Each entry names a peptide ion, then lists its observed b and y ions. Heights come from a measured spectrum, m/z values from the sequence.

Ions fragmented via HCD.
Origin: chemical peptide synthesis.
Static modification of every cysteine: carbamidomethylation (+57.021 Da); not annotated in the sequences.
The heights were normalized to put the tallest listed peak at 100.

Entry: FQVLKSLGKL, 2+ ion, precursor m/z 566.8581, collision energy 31
#1 (132.102,12) (y1)
#2 (260.197,8) (y2)
#3 (276.134,100) (b2)
#4 (317.218,8) (y3)
#5 (375.203,30) (b3)
#6 (429.295,5) (y8²⁺)
#7 (430.302,4) (y4)
#8 (488.287,5) (b4)
#9 (493.324,12) (y9²⁺)
#10 (501.311,7) (b9²⁺)
#11 (517.334,13) (y5)
#12 (645.429,19) (y6)
#13 (758.513,38) (y7)
#14 (857.582,67) (y8)
#15 (873.519,5) (b8)
#16 (985.640,3) (y9)

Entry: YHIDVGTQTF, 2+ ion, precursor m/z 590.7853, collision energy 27
#1 (166.086,74) (y1)
#2 (267.134,100) (y2)
#3 (301.130,42) (b2)
#4 (393.693,3) (b7²⁺)
#5 (395.193,3) (y3)
#6 (414.214,17) (b3)
#7 (457.722,6) (b8²⁺)
#8 (508.246,25) (b9²⁺)
#9 (529.241,18) (b4)
#10 (628.309,36) (b5)
#11 (685.330,25) (b6)
#12 (786.378,31) (b7)
#13 (914.437,75) (b8)
#14 (1015.484,21) (b9)

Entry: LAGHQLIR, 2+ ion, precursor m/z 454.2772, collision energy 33
#1 (175.119,58) (y1)
#2 (185.128,18) (b2)
#3 (242.150,9) (b3)
#4 (288.203,13) (y2)
#5 (333.706,64) (y5²⁺)
#6 (362.217,52) (y6²⁺)
#7 (379.209,8) (b4)
#8 (397.735,66) (y7²⁺)
#9 (401.287,32) (y3)
#10 (507.267,10) (b5)
#11 (529.346,100) (y4)
#12 (620.352,11) (b6)
#13 (666.405,21) (y5)
#14 (723.426,87) (y6)
#15 (794.463,48) (y7)

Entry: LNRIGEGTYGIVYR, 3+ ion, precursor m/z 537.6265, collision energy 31
#1 (175.119,8) (y1)
#2 (228.134,1) (b2)
#3 (275.671,2) (y4²⁺)
#4 (338.182,14) (y2)
#5 (370.706,1) (b7²⁺)
#6 (384.235,6) (b3)
#7 (385.713,4) (y6²⁺)
#8 (421.230,4) (b8²⁺)
#9 (437.251,44) (y3)
#10 (497.319,3) (b4)
#11 (550.335,22) (y4)
#12 (554.341,4) (b5)
#13 (607.356,100) (y5)
#14 (683.383,13) (b6)
#15 (692.373,3) (y12²⁺)
#16 (740.405,17) (b7)
#17 (749.394,10) (y13²⁺)
#18 (770.420,34) (y6)
#19 (841.453,27) (b8)
#20 (871.467,3) (y7)
#21 (928.489,3) (y8)
#22 (1004.516,2) (b9)
#23 (1061.537,12) (b10)
#24 (1174.621,1) (b11)

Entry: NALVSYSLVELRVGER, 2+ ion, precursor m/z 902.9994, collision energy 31
#1 (175.119,58) (y1)
#2 (186.087,58) (b2)
#3 (299.171,100) (b3)
#4 (304.162,3) (y2)
#5 (361.183,11) (y3)
#6 (398.240,16) (b4)
#7 (460.251,15) (y4)
#8 (485.272,8) (b5)
#9 (579.336,10) (y10²⁺)
#10 (616.353,6) (y5)
#11 (660.867,9) (y11²⁺)
#12 (704.383,6) (y12²⁺)
#13 (729.437,31) (y6)
#14 (735.367,6) (b7)
#15 (753.917,12) (y13²⁺)
#16 (810.459,21) (y14²⁺)
#17 (845.978,11) (y15²⁺)
#18 (848.451,4) (b8)
#19 (858.479,8) (y7)
#20 (957.548,9) (y8)
#21 (1157.664,13) (y10)
#22 (1320.727,7) (y11)
#23 (1407.759,22) (y12)
#24 (1506.828,11) (y13)
#25 (1630.880,21) (b15)

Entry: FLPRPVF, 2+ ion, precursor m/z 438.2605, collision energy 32
#1 (166.086,10) (y1)
#2 (261.160,4) (b2)
#3 (308.184,6) (y5²⁺)
#4 (362.207,6) (y3)
#5 (518.309,3) (y4)
#6 (615.361,100) (y5)
#7 (728.445,2) (y6)

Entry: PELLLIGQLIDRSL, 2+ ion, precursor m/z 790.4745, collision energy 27
#1 (219.134,1) (y2)
#2 (227.103,68) (b2)
#3 (340.187,100) (b3)
#4 (375.235,17) (y3)
#5 (453.271,62) (b4)
#6 (490.262,15) (y4)
#7 (566.355,56) (b5)
#8 (603.346,12) (y5)
#9 (679.439,19) (b6)
#10 (716.430,10) (y6)
#11 (736.460,2) (b7)
#12 (844.489,8) (y7)
#13 (864.519,2) (b8)
#14 (901.510,63) (y8)
#15 (977.603,2) (b9)
#16 (1014.594,31) (y9)
#17 (1127.678,18) (y10)
#18 (1240.762,6) (y11)
#19 (1353.846,3) (y12)

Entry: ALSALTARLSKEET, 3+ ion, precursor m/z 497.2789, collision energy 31
#1 (120.066,14) (y1)
#2 (185.128,20) (b2)
#3 (249.108,2) (y2)
#4 (272.160,6) (b3)
#5 (378.151,2) (y3)
#6 (467.254,2) (y8²⁺)
#7 (506.246,2) (y4)
#8 (517.777,8) (y9²⁺)
#9 (574.320,19) (y10²⁺)
#10 (609.838,15) (y11²⁺)
#11 (653.354,100) (y12²⁺)
#12 (685.886,2) (b13²⁺)
#13 (709.896,5) (y13²⁺)
#14 (862.463,2) (y7)
#15 (933.500,4) (y8)
#16 (1034.548,6) (y9)
#17 (1147.632,2) (y10)

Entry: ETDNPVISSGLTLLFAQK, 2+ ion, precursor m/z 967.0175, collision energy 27
#1 (147.113,3) (y1)
#2 (231.098,1) (b2)
#3 (275.171,4) (y2)
#4 (346.124,3) (b3)
#5 (346.208,13) (y3)
#6 (460.167,12) (b4)
#7 (493.277,20) (y4)
#8 (557.220,8) (b5)
#9 (606.361,10) (y5)
#10 (656.289,16) (b6)
#11 (719.445,8) (y6)
#12 (737.437,19) (y14²⁺)
#13 (769.373,15) (b7)
#14 (794.459,3) (y15²⁺)
#15 (820.493,12) (y7)
#16 (856.405,5) (b8)
#17 (933.577,5) (y8)
#18 (990.598,22) (y9)
#19 (1077.630,26) (y10)
#20 (1113.542,3) (b11)
#21 (1164.662,100) (y11)
#22 (1277.746,51) (y12)
#23 (1376.815,9) (y13)
#24 (1440.758,1) (b14)
#25 (1473.868,31) (y14)
#26 (1587.911,2) (y15)

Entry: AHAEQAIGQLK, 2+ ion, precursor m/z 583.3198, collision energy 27
#1 (147.113,8) (y1)
#2 (209.103,89) (b2)
#3 (260.197,9) (y2)
#4 (280.140,23) (b3)
#5 (361.185,2) (b7²⁺)
#6 (388.255,2) (y3)
#7 (389.696,1) (b8²⁺)
#8 (409.183,10) (b4)
#9 (445.277,19) (y4)
#10 (453.725,2) (b9²⁺)
#11 (510.267,1) (b10²⁺)
#12 (537.242,6) (b5)
#13 (547.801,47) (y10²⁺)
#14 (558.361,8) (y5)
#15 (608.279,10) (b6)
#16 (629.398,11) (y6)
#17 (721.363,11) (b7)
#18 (757.457,12) (y7)
#19 (778.384,3) (b8)
#20 (886.499,28) (y8)
#21 (906.443,11) (b9)
#22 (957.536,100) (y9)
#23 (1019.527,7) (b10)

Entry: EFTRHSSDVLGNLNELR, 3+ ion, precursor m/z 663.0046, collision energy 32
#1 (175.119,22) (y1)
#2 (266.148,1) (y4²⁺)
#3 (277.118,2) (b2)
#4 (288.203,14) (y2)
#5 (336.167,2) (b5²⁺)
#6 (379.683,3) (b6²⁺)
#7 (417.246,6) (y3)
#8 (423.199,3) (b7²⁺)
#9 (480.712,100) (b8²⁺)
#10 (530.246,24) (b9²⁺)
#11 (531.289,19) (y4)
#12 (534.267,6) (b4)
#13 (586.788,5) (b10²⁺)
#14 (615.299,6) (b11²⁺)
#15 (644.373,13) (y5)
#16 (671.326,5) (b5)
#17 (672.321,8) (b12²⁺)
#18 (728.863,1) (b13²⁺)
#19 (758.416,16) (y6)
#20 (815.437,80) (y7)
#21 (845.390,2) (b7)
#22 (855.948,3) (y15²⁺)
#23 (928.521,27) (y8)
#24 (960.417,26) (b8)
#25 (1027.589,4) (y9)
#26 (1059.485,9) (b9)
#27 (1142.616,2) (y10)
#28 (1172.569,1) (b10)
#29 (1229.648,2) (y11)

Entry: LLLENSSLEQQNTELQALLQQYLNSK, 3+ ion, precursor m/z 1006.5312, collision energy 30
#1 (147.113,20) (y1)
#2 (227.175,66) (b2)
#3 (234.145,47) (y2)
#4 (340.259,23) (b3)
#5 (348.188,78) (y3)
#6 (461.272,60) (y4)
#7 (469.302,21) (b4)
#8 (583.345,6) (b5)
#9 (624.335,68) (y5)
#10 (670.377,7) (b6)
#11 (752.394,45) (y6)
#12 (870.493,14) (b8)
#13 (880.452,82) (y7)
#14 (993.536,100) (y8)
#15 (999.536,23) (b9)
#16 (1106.620,60) (y9)
#17 (1127.594,16) (b10)
#18 (1177.658,54) (y10)
#19 (1255.653,8) (b11)
#20 (1305.716,41) (y11)
#21 (1418.800,24) (y12)

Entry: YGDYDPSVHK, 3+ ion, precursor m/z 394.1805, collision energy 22
#1 (147.113,6) (y1)
#2 (221.092,6) (b2)
#3 (284.172,100) (y2)
#4 (336.119,21) (b3)
#5 (341.680,2) (y6²⁺)
#6 (383.240,8) (y3)
#7 (423.211,11) (y7²⁺)
#8 (470.272,17) (y4)
#9 (480.725,12) (y8²⁺)
#10 (499.182,6) (b4)
#11 (509.235,49) (y9²⁺)
#12 (567.325,41) (y5)
#13 (614.209,24) (b5)
#14 (682.352,9) (y6)
#15 (845.415,3) (y7)

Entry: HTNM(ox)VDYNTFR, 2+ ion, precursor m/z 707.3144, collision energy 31
#1 (175.119,22) (y1)
#2 (239.114,100) (b2)
#3 (322.187,7) (y2)
#4 (353.157,7) (b3)
#5 (423.235,6) (y3)
#6 (500.192,7) (b4)
#7 (531.240,1) (y8²⁺)
#8 (537.278,10) (y4)
#9 (588.261,2) (y9²⁺)
#10 (599.261,6) (b5)
#11 (638.785,1) (y10²⁺)
#12 (700.341,77) (y5)
#13 (714.288,12) (b6)
#14 (815.368,44) (y6)
#15 (877.351,3) (b7)
#16 (914.437,32) (y7)
#17 (991.394,2) (b8)
#18 (1061.472,11) (y8)
#19 (1092.442,2) (b9)
#20 (1175.515,38) (y9)
#21 (1239.510,1) (b10)
#22 (1276.563,25) (y10)